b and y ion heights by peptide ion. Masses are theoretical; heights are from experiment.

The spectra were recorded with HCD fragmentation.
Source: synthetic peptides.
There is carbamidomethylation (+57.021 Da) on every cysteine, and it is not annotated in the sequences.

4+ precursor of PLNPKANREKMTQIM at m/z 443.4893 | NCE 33
150.058 999 (y1) | 211.144 493 (b2) | 263.142 205 (y2) | 275.671 45 (b5++) |
325.187 509 (b3) | 340.858 29 (b9+++) | 383.556 32 (b10+++) | 422.240 38 (b4) |
427.236 69 (b11+++) | 446.262 41 (b8++) | 460.919 127 (b12+++) | 482.923 61 (y12+++) |
503.605 89 (b13+++) | 510.783 60 (b9++) | 574.830 43 (b10++) | 575.789 102 (y9++) |
640.351 63 (b11++) | 675.355 30 (y11++) | 690.874 51 (b12++) | 754.904 142 (b13++)

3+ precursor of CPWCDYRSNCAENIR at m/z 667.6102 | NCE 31
175.119 77 (y1) | 258.091 57 (b2) | 288.203 6 (y2) | 381.682 10 (y6++) |
402.246 61 (y3) | 444.170 185 (b3) | 519.700 7 (b7++) | 531.289 42 (y4) |
560.270 53 (y9++) | 602.326 71 (y5) | 641.802 999 (y10++) | 699.315 317 (y11++) |
719.228 64 (b5) | 762.356 61 (y6) | 779.330 961 (y12++) | 800.292 8 (b12++) |
872.370 891 (y13++) | 876.399 31 (y7) | 920.896 323 (y14++) | 963.431 54 (y8)

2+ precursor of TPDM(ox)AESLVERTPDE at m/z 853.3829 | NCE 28
148.060 24 (y1) | 199.108 226 (b2) | 314.135 381 (b3) | 360.140 684 (y3) |
461.170 386 (b4) | 532.207 258 (b5) | 617.289 459 (y5) | 623.293 113 (b11++) |
623.302 113 (y11++) | 661.250 227 (b6) | 673.816 105 (b12++) | 746.332 675 (y6) |
748.282 43 (b7) | 779.856 251 (b14++) | 802.859 490 (y14++) | 845.400 813 (y7) |
861.366 79 (b8) | 958.484 425 (y8) | 960.434 86 (b9) | 1045.516 999 (y9) |
1089.477 67 (b10) | 1174.559 665 (y10) | 1245.578 684 (b11) | 1245.596 684 (y11) |
1346.626 147 (b12) | 1392.631 154 (y12) | 1443.678 173 (b13) | 1507.658 161 (y13)

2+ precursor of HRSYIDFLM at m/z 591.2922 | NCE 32
150.058 238 (y1) | 263.142 171 (y2) | 294.167 46 (b2) | 329.177 28 (b5++) |
386.690 861 (b6++) | 460.225 520 (b7++) | 516.767 88 (b8++) | 544.263 44 (b4) |
657.347 80 (b5) | 772.374 999 (b6) | 919.442 899 (b7) | 1032.526 195 (b8)